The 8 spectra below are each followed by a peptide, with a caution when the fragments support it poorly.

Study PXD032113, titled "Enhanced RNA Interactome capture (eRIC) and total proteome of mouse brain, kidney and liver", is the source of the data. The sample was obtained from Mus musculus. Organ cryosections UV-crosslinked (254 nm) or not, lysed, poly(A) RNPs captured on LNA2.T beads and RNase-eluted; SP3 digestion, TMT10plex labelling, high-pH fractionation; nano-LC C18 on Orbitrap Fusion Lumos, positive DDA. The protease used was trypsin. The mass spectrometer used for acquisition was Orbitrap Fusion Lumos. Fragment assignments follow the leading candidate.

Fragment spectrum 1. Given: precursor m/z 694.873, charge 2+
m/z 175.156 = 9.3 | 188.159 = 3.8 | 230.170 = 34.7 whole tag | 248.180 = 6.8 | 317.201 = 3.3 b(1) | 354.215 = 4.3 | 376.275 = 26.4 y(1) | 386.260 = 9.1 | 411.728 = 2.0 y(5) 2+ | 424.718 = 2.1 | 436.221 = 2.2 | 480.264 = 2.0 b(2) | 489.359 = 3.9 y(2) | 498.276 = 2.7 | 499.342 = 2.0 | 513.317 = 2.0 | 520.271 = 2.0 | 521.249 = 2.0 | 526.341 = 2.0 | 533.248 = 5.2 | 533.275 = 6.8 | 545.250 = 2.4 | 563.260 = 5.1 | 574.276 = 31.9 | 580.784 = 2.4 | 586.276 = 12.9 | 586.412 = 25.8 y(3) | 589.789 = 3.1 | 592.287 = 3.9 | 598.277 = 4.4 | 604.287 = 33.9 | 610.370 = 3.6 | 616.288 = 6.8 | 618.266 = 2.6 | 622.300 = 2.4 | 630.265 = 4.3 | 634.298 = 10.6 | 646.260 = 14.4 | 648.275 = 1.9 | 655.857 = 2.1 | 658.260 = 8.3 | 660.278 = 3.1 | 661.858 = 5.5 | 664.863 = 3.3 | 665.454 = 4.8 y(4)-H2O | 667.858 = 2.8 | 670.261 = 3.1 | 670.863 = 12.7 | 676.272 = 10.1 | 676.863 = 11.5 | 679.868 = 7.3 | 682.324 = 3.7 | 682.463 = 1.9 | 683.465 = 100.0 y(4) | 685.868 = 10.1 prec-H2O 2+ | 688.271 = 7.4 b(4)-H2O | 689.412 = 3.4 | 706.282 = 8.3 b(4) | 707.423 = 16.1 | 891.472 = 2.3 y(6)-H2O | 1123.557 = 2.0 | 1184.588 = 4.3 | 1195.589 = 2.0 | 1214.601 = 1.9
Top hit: (+229.16)-SYSDPPLK(+229.16), carrying an aluminium ion in place of three protons (+23.958 Da) at an undetermined site
Posterior probability: 0.90

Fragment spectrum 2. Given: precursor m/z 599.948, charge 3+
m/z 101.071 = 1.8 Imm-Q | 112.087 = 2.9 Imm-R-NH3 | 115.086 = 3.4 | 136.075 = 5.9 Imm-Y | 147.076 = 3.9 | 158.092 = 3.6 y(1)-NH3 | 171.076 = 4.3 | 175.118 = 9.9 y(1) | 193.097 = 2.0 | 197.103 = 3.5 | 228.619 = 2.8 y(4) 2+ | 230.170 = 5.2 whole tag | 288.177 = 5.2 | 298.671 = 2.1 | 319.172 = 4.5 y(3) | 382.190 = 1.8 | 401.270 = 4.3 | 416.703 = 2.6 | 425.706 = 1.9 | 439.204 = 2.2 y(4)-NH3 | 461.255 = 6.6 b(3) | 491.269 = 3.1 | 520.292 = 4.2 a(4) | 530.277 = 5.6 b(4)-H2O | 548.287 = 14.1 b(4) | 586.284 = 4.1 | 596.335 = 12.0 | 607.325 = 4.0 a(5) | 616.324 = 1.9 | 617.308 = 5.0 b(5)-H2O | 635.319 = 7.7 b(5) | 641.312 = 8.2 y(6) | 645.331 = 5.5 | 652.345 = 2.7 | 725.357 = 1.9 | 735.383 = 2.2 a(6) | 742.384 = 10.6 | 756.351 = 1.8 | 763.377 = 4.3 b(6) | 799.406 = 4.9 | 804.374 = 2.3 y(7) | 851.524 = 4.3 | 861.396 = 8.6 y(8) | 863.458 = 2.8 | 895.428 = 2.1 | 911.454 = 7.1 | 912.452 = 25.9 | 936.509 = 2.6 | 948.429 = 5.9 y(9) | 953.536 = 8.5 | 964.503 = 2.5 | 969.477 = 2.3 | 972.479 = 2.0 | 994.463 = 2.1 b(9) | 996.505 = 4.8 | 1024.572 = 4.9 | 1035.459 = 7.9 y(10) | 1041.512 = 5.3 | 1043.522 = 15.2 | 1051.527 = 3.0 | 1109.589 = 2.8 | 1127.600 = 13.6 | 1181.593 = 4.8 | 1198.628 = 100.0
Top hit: (+229.16)-SSGSSQSSGYGQHGSR
Posterior probability: 0.99

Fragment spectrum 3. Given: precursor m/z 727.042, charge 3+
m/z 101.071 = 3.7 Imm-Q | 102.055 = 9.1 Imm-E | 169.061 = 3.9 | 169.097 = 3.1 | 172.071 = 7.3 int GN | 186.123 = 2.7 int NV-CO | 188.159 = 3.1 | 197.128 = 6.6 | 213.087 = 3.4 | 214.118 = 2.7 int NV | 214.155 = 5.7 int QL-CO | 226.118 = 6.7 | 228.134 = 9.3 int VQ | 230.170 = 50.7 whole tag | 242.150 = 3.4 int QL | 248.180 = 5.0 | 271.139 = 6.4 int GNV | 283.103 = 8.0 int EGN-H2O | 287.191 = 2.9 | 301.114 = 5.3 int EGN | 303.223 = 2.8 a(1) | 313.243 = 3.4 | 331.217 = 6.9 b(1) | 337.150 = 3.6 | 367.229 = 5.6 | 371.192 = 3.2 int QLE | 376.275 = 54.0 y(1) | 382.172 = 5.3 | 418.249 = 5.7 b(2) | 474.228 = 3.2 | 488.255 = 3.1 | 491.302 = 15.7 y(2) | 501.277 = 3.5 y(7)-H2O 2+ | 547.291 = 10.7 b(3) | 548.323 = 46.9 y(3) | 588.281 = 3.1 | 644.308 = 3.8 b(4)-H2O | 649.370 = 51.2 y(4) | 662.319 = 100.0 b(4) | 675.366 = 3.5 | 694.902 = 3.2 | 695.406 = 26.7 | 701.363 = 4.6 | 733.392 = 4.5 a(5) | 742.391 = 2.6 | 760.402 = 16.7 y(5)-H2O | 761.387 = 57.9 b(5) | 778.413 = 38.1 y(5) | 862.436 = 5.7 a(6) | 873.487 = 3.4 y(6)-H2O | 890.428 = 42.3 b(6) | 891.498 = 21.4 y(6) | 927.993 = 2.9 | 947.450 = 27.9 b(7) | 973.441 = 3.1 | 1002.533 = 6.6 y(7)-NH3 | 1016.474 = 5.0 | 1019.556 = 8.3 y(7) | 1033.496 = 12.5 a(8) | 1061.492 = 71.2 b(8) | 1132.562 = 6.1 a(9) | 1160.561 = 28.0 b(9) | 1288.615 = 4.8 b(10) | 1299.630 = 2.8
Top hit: (+229.16)-TSEDVEGNVQLETGDK(+229.16)
Posterior probability: 0.99

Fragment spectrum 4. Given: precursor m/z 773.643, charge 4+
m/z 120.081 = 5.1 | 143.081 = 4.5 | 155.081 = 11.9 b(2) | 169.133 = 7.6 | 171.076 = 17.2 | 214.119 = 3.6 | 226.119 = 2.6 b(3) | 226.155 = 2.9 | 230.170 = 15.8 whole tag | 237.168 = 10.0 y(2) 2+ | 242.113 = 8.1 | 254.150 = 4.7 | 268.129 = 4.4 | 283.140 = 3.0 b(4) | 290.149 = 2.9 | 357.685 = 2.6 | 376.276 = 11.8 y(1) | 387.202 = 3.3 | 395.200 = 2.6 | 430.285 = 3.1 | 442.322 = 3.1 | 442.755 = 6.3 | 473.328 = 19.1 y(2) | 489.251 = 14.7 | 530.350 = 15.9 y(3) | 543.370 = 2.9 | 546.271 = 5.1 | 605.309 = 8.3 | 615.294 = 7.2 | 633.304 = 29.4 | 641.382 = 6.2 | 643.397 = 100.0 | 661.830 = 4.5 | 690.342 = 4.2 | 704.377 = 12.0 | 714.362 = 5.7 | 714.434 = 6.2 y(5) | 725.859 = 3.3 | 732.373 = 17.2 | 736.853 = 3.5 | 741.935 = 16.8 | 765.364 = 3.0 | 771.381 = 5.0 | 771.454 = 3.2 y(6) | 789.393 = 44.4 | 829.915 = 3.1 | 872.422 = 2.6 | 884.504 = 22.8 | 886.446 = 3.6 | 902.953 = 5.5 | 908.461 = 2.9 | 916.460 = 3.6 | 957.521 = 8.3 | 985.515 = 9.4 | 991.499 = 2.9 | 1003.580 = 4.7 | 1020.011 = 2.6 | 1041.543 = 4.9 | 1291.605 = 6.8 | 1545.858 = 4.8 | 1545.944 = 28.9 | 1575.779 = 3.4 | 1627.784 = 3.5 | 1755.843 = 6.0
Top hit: GPAGPPGPPGASGSPGLQGMPGERGGPGSPGPK(+229.16)
Posterior probability: 0.90

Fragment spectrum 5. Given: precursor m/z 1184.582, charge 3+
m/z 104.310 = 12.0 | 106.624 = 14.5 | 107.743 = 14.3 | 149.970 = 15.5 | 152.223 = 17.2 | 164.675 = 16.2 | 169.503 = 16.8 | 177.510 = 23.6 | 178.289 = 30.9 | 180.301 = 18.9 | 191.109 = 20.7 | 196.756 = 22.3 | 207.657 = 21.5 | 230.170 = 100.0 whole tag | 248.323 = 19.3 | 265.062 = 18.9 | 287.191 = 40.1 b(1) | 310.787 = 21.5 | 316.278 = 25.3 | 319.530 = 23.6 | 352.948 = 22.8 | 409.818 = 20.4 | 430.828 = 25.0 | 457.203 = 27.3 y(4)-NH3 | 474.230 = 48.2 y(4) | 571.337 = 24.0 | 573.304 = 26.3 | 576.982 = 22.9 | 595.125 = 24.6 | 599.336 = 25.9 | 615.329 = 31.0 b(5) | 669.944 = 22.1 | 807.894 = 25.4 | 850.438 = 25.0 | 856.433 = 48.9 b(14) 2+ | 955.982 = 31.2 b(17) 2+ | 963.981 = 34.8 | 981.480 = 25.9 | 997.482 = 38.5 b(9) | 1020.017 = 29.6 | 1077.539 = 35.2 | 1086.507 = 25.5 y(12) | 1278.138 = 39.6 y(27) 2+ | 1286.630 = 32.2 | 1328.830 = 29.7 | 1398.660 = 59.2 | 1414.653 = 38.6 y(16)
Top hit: (+229.16)-GP(+15.99)SGAP(+15.99)GPDGNK(+229.16)GEAGAVGAP(+15.99)GSAGASGP(+15.99)GGLP(+15.99)GER
Posterior probability: 0.20
Other candidates: (+229.16)-GPSGAP(+15.99)GP(+15.99)DGNK(+229.16)GEAGAVGAP(+15.99)GSAGASGP(+15.99)GGLP(+15.99)GER (0.15); anything else (0.65)

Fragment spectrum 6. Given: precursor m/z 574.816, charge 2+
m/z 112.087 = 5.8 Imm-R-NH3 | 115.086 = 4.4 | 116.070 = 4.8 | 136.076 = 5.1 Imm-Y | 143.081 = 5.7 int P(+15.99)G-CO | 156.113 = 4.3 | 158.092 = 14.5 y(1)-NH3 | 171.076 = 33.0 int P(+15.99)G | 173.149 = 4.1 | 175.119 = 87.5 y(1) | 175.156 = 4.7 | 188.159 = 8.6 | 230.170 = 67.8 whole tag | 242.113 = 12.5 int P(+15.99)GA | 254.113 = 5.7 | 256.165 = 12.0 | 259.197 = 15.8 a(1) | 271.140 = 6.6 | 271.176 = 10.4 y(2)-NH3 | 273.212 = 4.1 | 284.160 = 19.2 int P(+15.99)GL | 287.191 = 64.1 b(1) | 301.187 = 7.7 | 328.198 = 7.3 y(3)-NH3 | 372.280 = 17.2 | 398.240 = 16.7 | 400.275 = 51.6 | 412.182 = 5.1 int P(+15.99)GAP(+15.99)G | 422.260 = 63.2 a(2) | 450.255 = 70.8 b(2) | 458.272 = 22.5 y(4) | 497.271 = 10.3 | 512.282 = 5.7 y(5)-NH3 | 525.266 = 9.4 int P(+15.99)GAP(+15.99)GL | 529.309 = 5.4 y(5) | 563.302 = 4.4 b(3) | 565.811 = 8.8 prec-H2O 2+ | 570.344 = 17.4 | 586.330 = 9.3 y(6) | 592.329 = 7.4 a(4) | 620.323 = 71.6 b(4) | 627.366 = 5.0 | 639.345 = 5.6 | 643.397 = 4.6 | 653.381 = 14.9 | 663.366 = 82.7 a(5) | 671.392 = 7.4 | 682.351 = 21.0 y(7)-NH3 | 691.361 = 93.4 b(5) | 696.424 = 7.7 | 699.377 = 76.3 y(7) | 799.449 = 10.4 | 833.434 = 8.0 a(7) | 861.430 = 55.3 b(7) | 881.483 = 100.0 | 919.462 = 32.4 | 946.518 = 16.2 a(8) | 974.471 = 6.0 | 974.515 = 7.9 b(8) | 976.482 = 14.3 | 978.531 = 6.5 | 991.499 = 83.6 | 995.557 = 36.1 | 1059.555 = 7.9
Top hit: (+229.16)-GYP(+15.99)GAP(+15.99)GLR
Posterior probability: 0.75
Other candidates: anything else (0.25)

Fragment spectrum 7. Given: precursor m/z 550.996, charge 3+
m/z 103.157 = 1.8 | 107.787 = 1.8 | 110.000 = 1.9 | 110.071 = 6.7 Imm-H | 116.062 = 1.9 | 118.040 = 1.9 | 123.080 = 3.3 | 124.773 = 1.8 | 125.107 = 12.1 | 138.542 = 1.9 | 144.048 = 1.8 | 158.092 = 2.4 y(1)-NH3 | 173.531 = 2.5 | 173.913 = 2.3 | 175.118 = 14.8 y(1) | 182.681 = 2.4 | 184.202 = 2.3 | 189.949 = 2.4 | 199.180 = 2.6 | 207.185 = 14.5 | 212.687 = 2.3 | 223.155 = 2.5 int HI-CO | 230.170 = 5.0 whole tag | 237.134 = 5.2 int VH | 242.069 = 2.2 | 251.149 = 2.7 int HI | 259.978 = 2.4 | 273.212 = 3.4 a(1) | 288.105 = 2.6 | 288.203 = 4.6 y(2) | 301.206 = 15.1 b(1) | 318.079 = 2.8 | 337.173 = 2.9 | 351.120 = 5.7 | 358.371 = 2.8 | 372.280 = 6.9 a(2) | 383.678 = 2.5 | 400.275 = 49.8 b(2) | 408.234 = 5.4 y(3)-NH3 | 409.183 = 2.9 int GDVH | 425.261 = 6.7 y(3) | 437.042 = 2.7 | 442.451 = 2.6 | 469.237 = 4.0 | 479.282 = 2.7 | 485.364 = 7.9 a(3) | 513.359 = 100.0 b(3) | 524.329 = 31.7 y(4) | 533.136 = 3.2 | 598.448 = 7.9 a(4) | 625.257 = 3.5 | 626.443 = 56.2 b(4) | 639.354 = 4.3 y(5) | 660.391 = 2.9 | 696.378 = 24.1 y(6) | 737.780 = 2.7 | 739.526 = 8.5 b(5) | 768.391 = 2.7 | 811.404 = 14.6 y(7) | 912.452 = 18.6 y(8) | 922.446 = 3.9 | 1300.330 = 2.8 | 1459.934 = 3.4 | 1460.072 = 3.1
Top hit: (+229.16)-AVLLLTDGDVHIR
Posterior probability: 0.99

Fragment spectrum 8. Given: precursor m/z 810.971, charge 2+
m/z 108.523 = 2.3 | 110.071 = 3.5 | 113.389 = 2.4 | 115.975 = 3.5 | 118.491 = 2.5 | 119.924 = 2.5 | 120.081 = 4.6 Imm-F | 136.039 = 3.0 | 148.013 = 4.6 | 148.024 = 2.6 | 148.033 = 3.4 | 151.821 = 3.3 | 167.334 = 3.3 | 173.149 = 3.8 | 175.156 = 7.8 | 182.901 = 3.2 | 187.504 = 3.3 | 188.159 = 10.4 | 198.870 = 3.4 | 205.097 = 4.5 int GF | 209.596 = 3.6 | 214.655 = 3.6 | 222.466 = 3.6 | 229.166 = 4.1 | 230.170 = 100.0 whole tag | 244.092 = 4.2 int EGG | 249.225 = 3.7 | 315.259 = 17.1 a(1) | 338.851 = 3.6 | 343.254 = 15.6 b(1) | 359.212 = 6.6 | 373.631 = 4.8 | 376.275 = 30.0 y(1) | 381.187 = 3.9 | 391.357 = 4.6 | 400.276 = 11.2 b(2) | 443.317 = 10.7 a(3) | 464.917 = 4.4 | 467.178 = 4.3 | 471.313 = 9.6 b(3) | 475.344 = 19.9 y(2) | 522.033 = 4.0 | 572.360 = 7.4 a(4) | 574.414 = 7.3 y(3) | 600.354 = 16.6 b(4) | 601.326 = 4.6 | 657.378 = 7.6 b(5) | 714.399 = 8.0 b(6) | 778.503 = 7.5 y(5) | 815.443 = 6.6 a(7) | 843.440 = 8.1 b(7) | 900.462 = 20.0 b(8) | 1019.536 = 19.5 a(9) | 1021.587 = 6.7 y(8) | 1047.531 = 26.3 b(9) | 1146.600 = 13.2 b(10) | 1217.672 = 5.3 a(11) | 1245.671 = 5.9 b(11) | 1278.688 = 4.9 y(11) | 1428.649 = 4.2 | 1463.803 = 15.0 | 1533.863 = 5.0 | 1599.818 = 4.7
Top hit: (+229.16)-LGAEGGEGFVVK(+229.16)
Posterior probability: 0.99